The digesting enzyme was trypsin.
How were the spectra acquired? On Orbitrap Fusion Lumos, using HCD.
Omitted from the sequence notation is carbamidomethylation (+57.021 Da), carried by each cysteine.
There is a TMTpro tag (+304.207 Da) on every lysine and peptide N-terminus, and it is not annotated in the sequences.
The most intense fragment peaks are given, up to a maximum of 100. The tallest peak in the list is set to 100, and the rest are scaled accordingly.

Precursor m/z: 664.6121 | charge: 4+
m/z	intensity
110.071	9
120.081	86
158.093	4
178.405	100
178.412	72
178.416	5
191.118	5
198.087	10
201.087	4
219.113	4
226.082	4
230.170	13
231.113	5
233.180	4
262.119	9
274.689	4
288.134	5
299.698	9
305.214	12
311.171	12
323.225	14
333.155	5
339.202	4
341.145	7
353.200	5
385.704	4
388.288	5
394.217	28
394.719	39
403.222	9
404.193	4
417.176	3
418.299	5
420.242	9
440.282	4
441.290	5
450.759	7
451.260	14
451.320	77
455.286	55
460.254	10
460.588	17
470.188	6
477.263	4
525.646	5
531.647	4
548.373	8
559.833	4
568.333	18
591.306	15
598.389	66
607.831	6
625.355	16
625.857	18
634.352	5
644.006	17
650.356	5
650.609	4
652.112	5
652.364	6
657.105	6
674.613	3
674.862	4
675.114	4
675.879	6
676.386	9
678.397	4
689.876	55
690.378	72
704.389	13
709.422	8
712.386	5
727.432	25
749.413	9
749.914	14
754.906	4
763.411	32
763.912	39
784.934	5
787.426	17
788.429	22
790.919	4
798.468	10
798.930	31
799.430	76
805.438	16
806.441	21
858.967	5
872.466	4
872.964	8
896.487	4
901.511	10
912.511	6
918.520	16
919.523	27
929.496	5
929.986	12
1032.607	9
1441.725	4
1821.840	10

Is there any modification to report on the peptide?
No.

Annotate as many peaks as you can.
ion	m/z
y(1)	451.320
y(2)	598.389
y(2)^2+	299.698
y(3)	727.432
y(4)	798.468
y(5)	912.511
b(1)	420.242
b(2)	477.263
b(3)^2+	455.286
b(5)^2+	568.333
b(6)^2+	625.355
b(7)^2+	689.876
b(8)^2+	763.411
b(9)^2+	798.930
b(10)^2+	872.466
y(3)-H2O	709.422
internal AFN	333.155
internal PEN	341.145
internal AFNA	404.193
internal PENE	470.188
Imm-F	120.081
cleaved tag	305.214
b(6)^2+ isotope	625.857
b(7)^2+ isotope	690.378
b(8)^2+ isotope	763.912

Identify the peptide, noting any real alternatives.
DGKPENEFAFNAEFK
Est. probability: 99%

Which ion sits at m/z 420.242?
m/z 420.242, ion b(1), the first residue (D), charge 1+.

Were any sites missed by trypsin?
None were missed.

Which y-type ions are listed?
y1, y2, y3, y4 and y5.